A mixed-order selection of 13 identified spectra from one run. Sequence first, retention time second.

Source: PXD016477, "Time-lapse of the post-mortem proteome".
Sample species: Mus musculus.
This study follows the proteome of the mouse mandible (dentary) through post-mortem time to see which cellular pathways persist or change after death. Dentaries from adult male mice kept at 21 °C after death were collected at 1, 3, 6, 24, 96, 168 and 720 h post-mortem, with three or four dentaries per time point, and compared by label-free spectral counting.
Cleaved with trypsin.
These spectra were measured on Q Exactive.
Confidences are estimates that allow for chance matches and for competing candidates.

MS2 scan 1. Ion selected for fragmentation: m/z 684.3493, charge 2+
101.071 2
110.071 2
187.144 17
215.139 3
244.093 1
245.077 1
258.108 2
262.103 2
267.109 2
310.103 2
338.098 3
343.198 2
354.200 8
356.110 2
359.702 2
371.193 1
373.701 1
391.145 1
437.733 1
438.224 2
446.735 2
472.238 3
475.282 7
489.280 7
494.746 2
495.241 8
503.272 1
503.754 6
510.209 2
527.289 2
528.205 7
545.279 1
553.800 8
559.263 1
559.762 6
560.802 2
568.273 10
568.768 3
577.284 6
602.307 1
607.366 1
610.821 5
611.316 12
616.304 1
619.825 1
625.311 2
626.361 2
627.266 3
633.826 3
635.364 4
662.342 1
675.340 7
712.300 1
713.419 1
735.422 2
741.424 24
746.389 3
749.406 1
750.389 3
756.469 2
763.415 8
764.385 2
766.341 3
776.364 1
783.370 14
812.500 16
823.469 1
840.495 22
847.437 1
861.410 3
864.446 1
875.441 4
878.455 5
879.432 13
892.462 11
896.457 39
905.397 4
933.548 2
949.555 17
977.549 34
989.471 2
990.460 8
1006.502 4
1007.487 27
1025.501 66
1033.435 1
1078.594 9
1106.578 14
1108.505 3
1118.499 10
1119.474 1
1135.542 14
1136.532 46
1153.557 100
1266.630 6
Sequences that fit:
* TLQELRVHENE: 99%
Assigned peaks: immonium Q 101.071 | immonium H 110.071 | a2+ 187.144 | b2+ 215.139 | y2-H2O+ 244.093 | y2-NH3+ 245.077 | int. QE 258.108 | y2+ 262.103 | int. HE 267.109 | b3+ 343.198 | int. LQE 371.193 | y3+ 391.145 | b4+ 472.238 | b8++ 489.280 | int. QELR 527.289 | y4+ 528.205 | b9++ 553.800 | y9-H2O++ 568.273 | y9-NH3++ 568.768 | y9++ 577.284 | b10-NH3++ 602.307 | b10++ 610.821 | y10-NH3++ 625.311 | y5+ 627.266 | y10++ 633.826 | precursor-H2O++ 675.340 | b6+ 741.424 | y6-NH3+ 766.341 | y6+ 783.370 | a7+ 812.500 | b7-NH3+ 823.469 | b7+ 840.495 | y7-H2O+ 878.455 | y7-NH3+ 879.432 | y7+ 896.457 | a8+ 949.555 | b8+ 977.549 | y8-H2O+ 1007.487 | y8+ 1025.501 | y9-H2O+ 1135.542 | y9-NH3+ 1136.532 | y9+ 1153.557 | y10+ 1266.630
Retention time: 48.3 min

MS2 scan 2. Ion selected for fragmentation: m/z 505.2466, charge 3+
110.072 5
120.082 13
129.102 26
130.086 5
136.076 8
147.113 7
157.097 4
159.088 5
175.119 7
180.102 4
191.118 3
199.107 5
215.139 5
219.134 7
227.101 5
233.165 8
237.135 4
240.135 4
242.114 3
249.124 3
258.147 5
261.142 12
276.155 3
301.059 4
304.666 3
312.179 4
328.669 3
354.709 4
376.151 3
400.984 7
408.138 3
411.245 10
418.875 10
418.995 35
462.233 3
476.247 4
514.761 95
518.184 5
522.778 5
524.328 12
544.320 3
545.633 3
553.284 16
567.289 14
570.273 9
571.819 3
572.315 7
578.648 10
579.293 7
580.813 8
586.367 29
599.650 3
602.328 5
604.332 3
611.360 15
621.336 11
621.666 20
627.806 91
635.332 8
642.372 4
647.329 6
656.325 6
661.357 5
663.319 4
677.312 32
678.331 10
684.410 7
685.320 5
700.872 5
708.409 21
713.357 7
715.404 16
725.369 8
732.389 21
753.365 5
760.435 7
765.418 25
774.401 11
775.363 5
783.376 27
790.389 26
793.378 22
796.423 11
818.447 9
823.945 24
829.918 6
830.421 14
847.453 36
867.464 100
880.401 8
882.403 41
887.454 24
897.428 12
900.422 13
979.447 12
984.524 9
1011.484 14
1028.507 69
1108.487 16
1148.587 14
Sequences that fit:
* ASTPEPRPSEWEK: 99%
Assigned peaks: y1-H2O+ 129.102 | y1-NH3+ 130.086 | y1+ 147.113 | b3-H2O+ 242.114 | y2-H2O+ 258.147 | y2+ 276.155 | y10+++ 418.875 | y3+ 462.233 | y8++ 514.761 | int. PRPSE 567.289 | y9-H2O++ 570.273 | y10++ 627.806 | y11++ 678.331 | int. PRPSEW 753.365 | y6+ 775.363 | y8-NH3+ 1011.484 | y8+ 1028.507
Retention time: 48.2 min

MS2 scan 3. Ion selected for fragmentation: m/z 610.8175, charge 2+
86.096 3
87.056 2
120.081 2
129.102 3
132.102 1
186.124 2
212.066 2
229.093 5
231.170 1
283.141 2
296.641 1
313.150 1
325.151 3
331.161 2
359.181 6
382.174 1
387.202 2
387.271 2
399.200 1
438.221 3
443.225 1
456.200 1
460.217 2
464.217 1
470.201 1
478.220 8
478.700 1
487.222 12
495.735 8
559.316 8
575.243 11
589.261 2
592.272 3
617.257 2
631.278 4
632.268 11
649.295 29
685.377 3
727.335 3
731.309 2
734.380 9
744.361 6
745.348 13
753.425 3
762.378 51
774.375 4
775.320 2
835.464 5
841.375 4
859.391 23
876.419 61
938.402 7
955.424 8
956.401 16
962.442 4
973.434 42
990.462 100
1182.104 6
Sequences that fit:
* KSDFNGLNNVL: 99%
Assigned peaks: immonium L/I 86.096 | immonium N 87.056 | immonium F 120.081 | y1+ 132.102 | int. NN 229.093 | y2+ 231.170 | b5++ 296.641 | b3-H2O+ 313.150 | b6++ 325.151 | b3+ 331.161 | int. NGLN 399.200 | b4-H2O+ 460.217 | b9-NH3++ 487.222 | b9++ 495.735 | b5-NH3+ 575.243 | b5+ 592.272 | b6-H2O+ 631.278 | b6-NH3+ 632.268 | b6+ 649.295 | a7+ 734.380 | b7-H2O+ 744.361 | b7-NH3+ 745.348 | b7+ 762.378 | b8-NH3+ 859.391 | b8+ 876.419 | b9-NH3+ 973.434 | b9+ 990.462
Retention time: 77.8 min

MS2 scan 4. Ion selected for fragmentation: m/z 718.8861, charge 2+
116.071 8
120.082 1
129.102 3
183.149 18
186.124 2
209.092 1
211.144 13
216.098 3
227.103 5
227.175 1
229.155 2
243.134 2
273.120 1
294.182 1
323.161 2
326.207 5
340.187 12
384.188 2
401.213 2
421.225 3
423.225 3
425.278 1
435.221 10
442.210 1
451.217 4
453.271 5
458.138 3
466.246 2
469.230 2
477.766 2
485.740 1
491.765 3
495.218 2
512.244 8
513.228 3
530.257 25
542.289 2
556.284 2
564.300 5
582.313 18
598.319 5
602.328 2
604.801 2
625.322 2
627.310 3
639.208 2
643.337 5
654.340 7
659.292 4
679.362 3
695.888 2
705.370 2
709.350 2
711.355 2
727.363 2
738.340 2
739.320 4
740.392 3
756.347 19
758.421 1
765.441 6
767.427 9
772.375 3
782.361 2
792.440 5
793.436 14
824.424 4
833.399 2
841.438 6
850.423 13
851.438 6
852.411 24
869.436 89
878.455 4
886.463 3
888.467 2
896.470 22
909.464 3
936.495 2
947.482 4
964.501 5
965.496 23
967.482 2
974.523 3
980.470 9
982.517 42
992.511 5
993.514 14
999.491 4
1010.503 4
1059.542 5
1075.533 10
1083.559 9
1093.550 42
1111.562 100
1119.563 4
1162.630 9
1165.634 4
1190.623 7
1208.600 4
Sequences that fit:
* TNGKEPELLEPIP: 99%
Assigned peaks: y1+ 116.071 | int. GK 186.124 | int. EP-H2O 209.092 | y2-H2O+ 211.144 | b2+ 216.098 | int. EP 227.103 | int. LL 227.175 | y2+ 229.155 | int. EL 243.134 | b3+ 273.120 | y3+ 326.207 | int. PEL 340.187 | b4-NH3+ 384.188 | b4+ 401.213 | b8++ 435.221 | int. PELL 453.271 | int. EPEL 469.230 | b9++ 491.765 | b5-H2O+ 512.244 | b5-NH3+ 513.228 | b5+ 530.257 | b10++ 556.284 | int. PELLE 582.313 | y11-H2O++ 602.328 | b6+ 627.310 | int. PELLEP 679.362 | b7-H2O+ 738.340 | b7-NH3+ 739.320 | b7+ 756.347 | a8+ 841.438 | b8-NH3+ 852.411 | b8+ 869.436 | b9-H2O+ 964.501 | b9-NH3+ 965.496 | b9+ 982.517 | b10-H2O+ 1093.550 | b10+ 1111.562
Retention time: 81.2 min

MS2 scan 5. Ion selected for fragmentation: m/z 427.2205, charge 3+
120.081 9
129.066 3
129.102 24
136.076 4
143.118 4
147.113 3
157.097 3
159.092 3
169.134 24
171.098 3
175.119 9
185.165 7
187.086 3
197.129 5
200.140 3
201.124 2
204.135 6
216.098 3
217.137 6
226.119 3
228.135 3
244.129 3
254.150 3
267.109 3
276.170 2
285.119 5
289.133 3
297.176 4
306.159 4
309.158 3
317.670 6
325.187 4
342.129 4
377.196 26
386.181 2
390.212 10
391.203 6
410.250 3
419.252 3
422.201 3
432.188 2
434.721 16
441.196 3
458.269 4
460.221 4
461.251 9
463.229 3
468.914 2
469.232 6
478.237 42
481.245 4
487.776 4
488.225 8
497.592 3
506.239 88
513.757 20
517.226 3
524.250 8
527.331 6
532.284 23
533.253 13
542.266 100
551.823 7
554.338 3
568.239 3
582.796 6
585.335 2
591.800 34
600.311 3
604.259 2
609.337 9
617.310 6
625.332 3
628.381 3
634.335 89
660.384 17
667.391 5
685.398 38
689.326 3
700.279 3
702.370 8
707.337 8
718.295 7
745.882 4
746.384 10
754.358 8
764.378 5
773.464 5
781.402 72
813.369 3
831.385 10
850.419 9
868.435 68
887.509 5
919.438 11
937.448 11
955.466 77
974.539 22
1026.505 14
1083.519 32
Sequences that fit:
* PVGASSFKEAMR: 99%
Assigned peaks: immonium F 120.081 | int. GA 129.066 | int. VG-CO 129.102 | int. VG 157.097 | a2+ 169.134 | y1+ 175.119 | b2+ 197.129 | int. GAS 216.098 | int. VGA 228.135 | b3+ 254.150 | int. FK 276.170 | y2-NH3+ 289.133 | y2+ 306.159 | y5-NH3++ 309.158 | y5++ 317.670 | b4+ 325.187 | y3+ 377.196 | y6++ 391.203 | y7++ 434.721 | int. KEAM 460.221 | y8-H2O++ 469.232 | y8++ 478.237 | b6-H2O+ 481.245 | y4-H2O+ 488.225 | y4+ 506.239 | y9++ 513.757 | y10++ 542.266 | y11-H2O++ 582.796 | y11++ 591.800 | y5-NH3+ 617.310 | y5+ 634.335 | y6-NH3+ 764.378 | y6+ 781.402 | y7-H2O+ 850.419 | y7+ 868.435 | y8-H2O+ 937.448 | y8+ 955.466 | y9+ 1026.505 | y10+ 1083.519
Retention time: 51.2 min

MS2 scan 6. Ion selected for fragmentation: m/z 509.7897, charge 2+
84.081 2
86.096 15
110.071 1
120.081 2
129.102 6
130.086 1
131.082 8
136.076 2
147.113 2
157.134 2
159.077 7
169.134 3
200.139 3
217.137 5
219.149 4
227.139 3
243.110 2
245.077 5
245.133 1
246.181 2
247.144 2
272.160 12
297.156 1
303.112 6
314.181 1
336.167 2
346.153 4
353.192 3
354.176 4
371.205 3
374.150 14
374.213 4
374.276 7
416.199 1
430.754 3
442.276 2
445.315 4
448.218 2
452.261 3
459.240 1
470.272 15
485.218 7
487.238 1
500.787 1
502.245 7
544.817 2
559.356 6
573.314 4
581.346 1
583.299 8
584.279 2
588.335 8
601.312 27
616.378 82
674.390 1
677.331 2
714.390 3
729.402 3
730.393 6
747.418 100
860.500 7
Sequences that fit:
* SAIMGNAKVK: 99%
Assigned peaks: immonium K-NH3 84.081 | immonium L/I 86.096 | y1-H2O+ 129.102 | y1-NH3+ 130.086 | a2+ 131.082 | y1+ 147.113 | b2+ 159.077 | int. AK 200.139 | int. IM-CO 217.137 | int. GNA 243.110 | int. IM 245.133 | y2+ 246.181 | b3+ 272.160 | int. MGN 303.112 | int. NAK 314.181 | int. GNAK 371.205 | int. MGNA 374.150 | y7++ 374.213 | y3+ 374.276 | int. IMGN 416.199 | y8++ 430.754 | y4+ 445.315 | precursor-H2O++ 500.787 | y5+ 559.356 | y6+ 616.378 | y7-NH3+ 730.393 | y7+ 747.418 | y8+ 860.500
Retention time: 37.6 min

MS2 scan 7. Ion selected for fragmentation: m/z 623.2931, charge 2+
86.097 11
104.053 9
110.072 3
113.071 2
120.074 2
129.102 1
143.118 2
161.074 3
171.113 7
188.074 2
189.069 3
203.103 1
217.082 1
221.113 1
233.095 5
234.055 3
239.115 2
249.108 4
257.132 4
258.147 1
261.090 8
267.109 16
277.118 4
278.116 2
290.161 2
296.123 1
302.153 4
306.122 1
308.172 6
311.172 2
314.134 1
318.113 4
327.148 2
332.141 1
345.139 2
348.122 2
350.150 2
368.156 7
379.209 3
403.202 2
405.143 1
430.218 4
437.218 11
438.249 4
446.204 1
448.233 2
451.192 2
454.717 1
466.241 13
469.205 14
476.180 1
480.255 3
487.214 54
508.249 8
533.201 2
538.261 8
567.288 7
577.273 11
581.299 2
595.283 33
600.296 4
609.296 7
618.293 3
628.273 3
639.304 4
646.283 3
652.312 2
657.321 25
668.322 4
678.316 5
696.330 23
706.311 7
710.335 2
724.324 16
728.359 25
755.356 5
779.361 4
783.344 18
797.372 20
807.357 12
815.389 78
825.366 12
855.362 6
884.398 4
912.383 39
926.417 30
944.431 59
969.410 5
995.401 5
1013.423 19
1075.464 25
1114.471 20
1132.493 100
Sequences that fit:
* LDHALNDM(ox)TSI: 90%
Assigned peaks: immonium L/I 86.097 | immonium M 104.053 | immonium H 110.072 | b4+ 437.218 | b7+ 779.361 | b8+ 926.417 | b10+ 1114.471 | y10+ 1132.493
Retention time: 54.6 min

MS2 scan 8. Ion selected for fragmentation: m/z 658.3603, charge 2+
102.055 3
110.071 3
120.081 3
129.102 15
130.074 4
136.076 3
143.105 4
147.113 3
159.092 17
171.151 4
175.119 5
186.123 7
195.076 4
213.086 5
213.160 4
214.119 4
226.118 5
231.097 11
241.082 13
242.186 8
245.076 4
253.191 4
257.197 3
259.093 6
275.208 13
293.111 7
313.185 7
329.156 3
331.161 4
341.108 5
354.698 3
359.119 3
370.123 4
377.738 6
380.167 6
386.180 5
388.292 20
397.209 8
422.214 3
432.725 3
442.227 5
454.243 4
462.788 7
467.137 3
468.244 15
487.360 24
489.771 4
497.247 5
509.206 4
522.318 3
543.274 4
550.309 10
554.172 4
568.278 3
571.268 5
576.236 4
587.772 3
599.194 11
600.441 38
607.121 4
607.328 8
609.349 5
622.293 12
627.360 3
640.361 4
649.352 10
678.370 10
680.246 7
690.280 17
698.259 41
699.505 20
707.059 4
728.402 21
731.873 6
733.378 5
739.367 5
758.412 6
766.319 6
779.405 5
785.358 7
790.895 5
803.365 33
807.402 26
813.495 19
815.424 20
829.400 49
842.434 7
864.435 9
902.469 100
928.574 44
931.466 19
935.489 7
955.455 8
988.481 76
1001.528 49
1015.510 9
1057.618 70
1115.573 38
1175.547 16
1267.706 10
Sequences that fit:
* EEEDNVLVLKK: 99%
Assigned peaks: a1+ 102.055 | y1-H2O+ 129.102 | y1+ 147.113 | a2+ 231.097 | b2-H2O+ 241.082 | y2-H2O+ 257.197 | b2+ 259.093 | y2+ 275.208 | int. EDN-H2O 341.108 | int. EDN 359.119 | b3-H2O+ 370.123 | y3+ 388.292 | int. DNVL 442.227 | y4+ 487.360 | b5-H2O+ 599.194 | y5+ 600.441 | precursor-H2O++ 649.352 | b6-H2O+ 698.259 | y6+ 699.505 | y8+ 928.574 | y9+ 1057.618
Retention time: 55.1 min

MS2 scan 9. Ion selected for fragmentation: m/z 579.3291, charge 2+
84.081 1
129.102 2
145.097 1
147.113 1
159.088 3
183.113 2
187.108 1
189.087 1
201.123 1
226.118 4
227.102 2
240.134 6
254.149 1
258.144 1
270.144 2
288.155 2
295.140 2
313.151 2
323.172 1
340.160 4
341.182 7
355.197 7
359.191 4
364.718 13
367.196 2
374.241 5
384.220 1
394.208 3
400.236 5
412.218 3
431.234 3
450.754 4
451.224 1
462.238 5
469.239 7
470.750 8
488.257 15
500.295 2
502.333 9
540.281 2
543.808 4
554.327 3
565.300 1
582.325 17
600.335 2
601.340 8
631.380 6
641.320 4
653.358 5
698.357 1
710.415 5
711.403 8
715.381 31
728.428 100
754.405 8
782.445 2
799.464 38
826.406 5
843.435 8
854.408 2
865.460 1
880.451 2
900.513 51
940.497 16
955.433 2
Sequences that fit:
* ASVTAPEKNLK: 99%
Assigned peaks: immonium K-NH3 84.081 | y1-H2O+ 129.102 | y1+ 147.113 | int. VT-H2O 183.113 | int. SV 187.108 | int. VT 201.123 | int. PE 227.102 | b3-H2O+ 240.134 | b3+ 258.144 | int. TAP 270.144 | int. SVT 288.155 | b4-H2O+ 341.182 | int. PEK 355.197 | b4+ 359.191 | y6++ 364.718 | y3+ 374.241 | y7++ 400.236 | b5-H2O+ 412.218 | int. PEKN 469.239 | y9++ 500.295 | y4+ 502.333 | y10++ 543.808 | int. PEKNL 582.325 | y5+ 631.380 | y6-H2O+ 710.415 | y6-NH3+ 711.403 | y6+ 728.428 | y7-NH3+ 782.445 | y7+ 799.464 | b9-H2O+ 880.451 | y8+ 900.513
Retention time: 38.2 min

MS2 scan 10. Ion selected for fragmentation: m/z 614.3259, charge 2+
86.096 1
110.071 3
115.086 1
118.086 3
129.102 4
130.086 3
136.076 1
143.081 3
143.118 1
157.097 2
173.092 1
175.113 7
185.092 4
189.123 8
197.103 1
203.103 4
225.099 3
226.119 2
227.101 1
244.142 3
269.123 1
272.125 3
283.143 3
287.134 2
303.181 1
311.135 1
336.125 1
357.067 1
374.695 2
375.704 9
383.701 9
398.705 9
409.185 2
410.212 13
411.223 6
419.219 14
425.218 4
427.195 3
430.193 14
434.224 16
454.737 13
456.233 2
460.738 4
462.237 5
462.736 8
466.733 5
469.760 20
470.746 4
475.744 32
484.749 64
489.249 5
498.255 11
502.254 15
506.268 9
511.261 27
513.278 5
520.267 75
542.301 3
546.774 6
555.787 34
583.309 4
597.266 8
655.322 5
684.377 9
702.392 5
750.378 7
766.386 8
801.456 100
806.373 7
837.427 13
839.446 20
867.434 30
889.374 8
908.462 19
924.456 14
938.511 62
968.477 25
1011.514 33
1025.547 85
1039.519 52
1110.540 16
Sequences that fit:
* TTSHGRVGATAAV: 99%
Assigned peaks: immonium H 110.071 | int. AA-CO 115.086 | y1+ 118.086 | int. VG-CO 129.102 | int. AA 143.081 | int. VG 157.097 | int. AT 173.092 | b2-H2O+ 185.092 | y2+ 189.123 | int. SH-CO 197.103 | b2+ 203.103 | int. SH 225.099 | b3-H2O+ 272.125 | b8++ 398.705 | b4-H2O+ 409.185 | b9-H2O++ 425.218 | b4+ 427.195 | b9++ 434.224 | y10++ 469.760 | b10-H2O++ 475.744 | b10++ 484.749 | b11-H2O++ 511.261 | y11++ 513.278 | b11++ 520.267 | b12-H2O++ 546.774 | b12++ 555.787 | y9+ 801.456 | a9+ 839.446 | b9+ 867.434 | y10+ 938.511 | b10+ 968.477 | y11+ 1025.547 | b11+ 1039.519
Retention time: 34.7 min

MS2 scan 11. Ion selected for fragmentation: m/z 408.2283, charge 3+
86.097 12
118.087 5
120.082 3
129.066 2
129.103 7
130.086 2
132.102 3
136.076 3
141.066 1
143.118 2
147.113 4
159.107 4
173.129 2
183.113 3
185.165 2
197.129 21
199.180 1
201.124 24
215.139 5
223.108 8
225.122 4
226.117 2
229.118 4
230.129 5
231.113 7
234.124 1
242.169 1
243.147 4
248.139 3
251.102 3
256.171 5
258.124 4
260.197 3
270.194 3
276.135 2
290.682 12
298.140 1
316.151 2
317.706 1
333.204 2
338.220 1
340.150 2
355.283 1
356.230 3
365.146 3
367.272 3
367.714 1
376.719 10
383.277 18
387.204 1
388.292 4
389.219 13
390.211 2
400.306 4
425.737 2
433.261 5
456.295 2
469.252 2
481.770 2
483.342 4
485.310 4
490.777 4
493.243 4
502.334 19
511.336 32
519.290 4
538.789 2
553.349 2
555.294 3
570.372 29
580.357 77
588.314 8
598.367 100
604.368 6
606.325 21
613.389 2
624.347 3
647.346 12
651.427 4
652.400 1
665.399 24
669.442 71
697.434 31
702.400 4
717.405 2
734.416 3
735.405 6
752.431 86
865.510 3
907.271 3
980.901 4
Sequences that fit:
* ELDLSYNKLK: 99%
Assigned peaks: immonium L/I 86.097 | y1-H2O+ 129.103 | y1-NH3+ 130.086 | immonium Y 136.076 | y1+ 147.113 | a2+ 215.139 | b2-H2O+ 225.122 | y2+ 260.197 | int. DLS-H2O 298.140 | int. DLS 316.151 | y5++ 333.204 | b3-H2O+ 340.150 | int. NKL 356.230 | int. SYN 365.146 | y6-H2O++ 367.714 | y6++ 376.719 | y3+ 388.292 | y7++ 433.261 | y8-H2O++ 481.770 | y4-NH3+ 485.310 | y8++ 490.777 | int. SYNK 493.243 | y4+ 502.334 | int. YNKL 519.290 | b9++ 538.789 | y5+ 665.399 | y6-H2O+ 734.416 | y6-NH3+ 735.405 | y6+ 752.431 | y7+ 865.510
Retention time: 62.3 min

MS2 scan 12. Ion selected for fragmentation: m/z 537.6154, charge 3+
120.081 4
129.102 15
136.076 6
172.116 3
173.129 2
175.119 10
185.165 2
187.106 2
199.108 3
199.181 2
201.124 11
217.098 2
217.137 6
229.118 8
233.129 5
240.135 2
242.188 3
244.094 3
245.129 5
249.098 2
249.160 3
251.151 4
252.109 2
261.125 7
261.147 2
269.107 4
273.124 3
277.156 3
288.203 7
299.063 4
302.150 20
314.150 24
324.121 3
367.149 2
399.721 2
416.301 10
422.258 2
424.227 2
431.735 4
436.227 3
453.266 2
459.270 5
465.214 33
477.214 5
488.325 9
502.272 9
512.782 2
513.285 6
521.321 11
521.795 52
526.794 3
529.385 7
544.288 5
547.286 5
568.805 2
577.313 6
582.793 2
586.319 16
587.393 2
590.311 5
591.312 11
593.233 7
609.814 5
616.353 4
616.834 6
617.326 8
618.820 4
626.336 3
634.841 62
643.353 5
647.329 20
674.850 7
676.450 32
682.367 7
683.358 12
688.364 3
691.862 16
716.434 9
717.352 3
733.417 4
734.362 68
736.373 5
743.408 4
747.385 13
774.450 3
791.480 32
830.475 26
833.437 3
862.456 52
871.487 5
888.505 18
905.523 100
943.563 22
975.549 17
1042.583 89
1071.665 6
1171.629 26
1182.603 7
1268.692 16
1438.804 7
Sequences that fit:
* VENPEHNDFLKLR: 99%
Assigned peaks: immonium F 120.081 | y1+ 175.119 | a2+ 201.124 | b2+ 229.118 | int. LK 242.188 | int. EN 244.094 | int. HN 252.109 | y2+ 288.203 | y3+ 416.301 | y7++ 453.266 | y8-H2O++ 512.782 | y8-NH3++ 513.285 | y8++ 521.795 | y4+ 529.385 | y9-H2O++ 577.313 | y9++ 586.319 | int. PEHND 593.233 | y10-NH3++ 626.336 | y10++ 634.841 | y5+ 676.450 | y11-NH3++ 683.358 | y11++ 691.862 | y12-H2O++ 747.385 | y6-NH3+ 774.450 | y6+ 791.480 | y7-NH3+ 888.505 | y7+ 905.523 | y8+ 1042.583 | y9+ 1171.629 | y10+ 1268.692
Retention time: 61.2 min

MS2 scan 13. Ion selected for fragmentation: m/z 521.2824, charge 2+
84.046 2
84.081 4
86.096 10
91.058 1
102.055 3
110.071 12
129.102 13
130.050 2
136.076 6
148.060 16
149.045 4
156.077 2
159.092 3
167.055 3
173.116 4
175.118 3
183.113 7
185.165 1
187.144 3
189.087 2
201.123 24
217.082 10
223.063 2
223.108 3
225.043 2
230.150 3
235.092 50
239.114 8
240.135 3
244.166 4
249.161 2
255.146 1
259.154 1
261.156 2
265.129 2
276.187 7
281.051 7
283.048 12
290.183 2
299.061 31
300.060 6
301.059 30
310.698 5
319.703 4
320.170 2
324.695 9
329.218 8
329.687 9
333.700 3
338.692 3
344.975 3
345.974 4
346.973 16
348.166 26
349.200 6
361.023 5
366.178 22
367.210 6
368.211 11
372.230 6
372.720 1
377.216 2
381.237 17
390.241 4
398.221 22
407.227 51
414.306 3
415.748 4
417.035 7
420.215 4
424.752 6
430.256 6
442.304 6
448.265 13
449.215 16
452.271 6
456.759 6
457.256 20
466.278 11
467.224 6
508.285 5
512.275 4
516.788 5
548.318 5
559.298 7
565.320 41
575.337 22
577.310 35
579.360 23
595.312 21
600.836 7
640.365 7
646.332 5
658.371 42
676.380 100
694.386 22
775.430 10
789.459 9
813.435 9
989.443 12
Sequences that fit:
* EVHTKVISE: 99%
Assigned peaks: immonium K-NH3 84.081 | immonium L/I 86.096 | a1+ 102.055 | immonium H 110.071 | y1-H2O+ 130.050 | y1+ 148.060 | a2+ 201.123 | y2-H2O+ 217.082 | int. TK 230.150 | y2+ 235.092 | int. HT 239.114 | int. TKV 329.218 | y6-H2O++ 329.687 | y6++ 338.692 | b3-H2O+ 348.166 | int. HTK-H2O 349.200 | b3+ 366.178 | int. HTK 367.210 | y7-H2O++ 398.221 | y7++ 407.227 | int. TKVI 442.304 | b4-H2O+ 449.215 | y8++ 456.759 | int. VHTK 466.278 | b4+ 467.224 | precursor-H2O++ 512.275 | y5+ 575.337 | b5-H2O+ 577.310 | b5+ 595.312 | y6-H2O+ 658.371 | y6+ 676.380 | b6+ 694.386 | b7-H2O+ 789.459 | y7+ 813.435
Retention time: 37.4 min